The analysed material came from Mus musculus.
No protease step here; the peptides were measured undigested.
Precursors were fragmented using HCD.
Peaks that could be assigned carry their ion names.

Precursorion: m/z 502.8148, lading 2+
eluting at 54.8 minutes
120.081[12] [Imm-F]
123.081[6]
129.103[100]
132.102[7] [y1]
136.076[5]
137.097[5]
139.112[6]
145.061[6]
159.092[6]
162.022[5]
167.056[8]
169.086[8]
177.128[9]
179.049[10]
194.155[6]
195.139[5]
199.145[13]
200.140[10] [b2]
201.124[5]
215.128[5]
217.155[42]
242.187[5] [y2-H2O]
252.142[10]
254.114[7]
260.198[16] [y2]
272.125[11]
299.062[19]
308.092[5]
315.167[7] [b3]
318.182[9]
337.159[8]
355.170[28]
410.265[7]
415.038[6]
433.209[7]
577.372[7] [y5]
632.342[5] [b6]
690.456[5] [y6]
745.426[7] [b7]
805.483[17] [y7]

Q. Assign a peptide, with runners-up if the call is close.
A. AKDIGFIKL
Confidence in the match: very high, 99%
Also possible: nothing close

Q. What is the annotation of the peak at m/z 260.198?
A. m/z: 260.198 | Ion: y2 | Description: the last 2 residues (KL), charge 1+

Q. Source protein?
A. Small ribosomal subunit protein uS14 (Rps29, P62274), residues 47 to 55.

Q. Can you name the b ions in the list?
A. b2, b3, b6 and b7.